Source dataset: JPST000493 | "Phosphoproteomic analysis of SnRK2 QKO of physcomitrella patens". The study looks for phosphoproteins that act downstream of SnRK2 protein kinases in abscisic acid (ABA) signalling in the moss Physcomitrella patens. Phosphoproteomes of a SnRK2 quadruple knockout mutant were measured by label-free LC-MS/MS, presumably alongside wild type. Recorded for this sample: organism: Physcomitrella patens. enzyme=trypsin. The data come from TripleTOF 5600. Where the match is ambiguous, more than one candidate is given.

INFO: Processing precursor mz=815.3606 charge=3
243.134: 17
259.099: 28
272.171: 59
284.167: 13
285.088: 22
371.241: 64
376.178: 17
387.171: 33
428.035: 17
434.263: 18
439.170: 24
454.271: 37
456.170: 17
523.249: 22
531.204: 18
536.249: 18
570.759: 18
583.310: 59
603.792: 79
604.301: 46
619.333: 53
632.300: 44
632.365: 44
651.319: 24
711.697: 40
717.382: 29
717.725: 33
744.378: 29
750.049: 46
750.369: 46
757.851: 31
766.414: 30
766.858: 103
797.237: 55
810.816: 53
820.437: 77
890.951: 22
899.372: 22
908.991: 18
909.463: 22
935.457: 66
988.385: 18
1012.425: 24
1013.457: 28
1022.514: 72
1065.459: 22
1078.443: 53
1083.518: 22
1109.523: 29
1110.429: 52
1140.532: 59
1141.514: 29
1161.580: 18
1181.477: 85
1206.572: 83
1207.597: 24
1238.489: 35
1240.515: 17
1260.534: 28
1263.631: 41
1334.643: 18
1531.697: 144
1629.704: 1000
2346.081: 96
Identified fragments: 434.263 (y4), 632.365 (y6 +PT), 820.437 (y8 +ST), 935.457 (y9 +D), 1022.514 (y10 +S), 1109.523 (y11 +S), 1206.572 (y12 +P), 603.792 (y12++), 1263.631 (y13 +G), 632.300 (y13++), 1334.643 (y14 +A), 1110.429 (b10), 1181.477 (b11 +A), 1238.489 (b12 +G), 899.372 (b9-H3PO4), 1140.532 (b12-H3PO4), 570.759 (b12-H3PO4++)
Ranked matches:
1. KDDGIS[Phospho]GDEIAGPSSDSTPTTSVK (fairly confident, 90%)
Calculated mass: 2443.0639 Da
Precursor mass error: -1.6 ppm
Precursor neutral mass: 2443.060 Da